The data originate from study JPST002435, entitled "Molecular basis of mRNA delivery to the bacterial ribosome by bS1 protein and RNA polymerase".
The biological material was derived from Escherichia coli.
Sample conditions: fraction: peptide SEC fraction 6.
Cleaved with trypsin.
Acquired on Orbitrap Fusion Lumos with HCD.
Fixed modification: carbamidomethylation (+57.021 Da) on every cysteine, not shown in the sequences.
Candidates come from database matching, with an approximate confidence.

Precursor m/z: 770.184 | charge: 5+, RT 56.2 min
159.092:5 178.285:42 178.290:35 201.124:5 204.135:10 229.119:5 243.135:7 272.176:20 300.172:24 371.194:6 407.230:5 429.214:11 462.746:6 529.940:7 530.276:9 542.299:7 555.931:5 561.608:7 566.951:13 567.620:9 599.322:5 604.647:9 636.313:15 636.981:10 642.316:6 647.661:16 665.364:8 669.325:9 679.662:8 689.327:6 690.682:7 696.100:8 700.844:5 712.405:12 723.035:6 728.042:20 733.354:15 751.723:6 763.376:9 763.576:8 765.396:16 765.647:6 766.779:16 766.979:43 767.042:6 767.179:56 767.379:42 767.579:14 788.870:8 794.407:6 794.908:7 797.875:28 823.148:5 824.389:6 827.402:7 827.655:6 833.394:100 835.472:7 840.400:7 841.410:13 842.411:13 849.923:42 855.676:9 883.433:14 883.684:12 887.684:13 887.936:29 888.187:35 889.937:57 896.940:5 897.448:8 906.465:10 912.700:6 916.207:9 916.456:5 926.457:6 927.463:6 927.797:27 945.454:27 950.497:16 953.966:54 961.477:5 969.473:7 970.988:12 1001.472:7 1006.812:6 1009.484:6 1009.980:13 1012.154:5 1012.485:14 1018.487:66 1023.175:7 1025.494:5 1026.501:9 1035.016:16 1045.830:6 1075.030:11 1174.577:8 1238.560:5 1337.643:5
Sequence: no confident match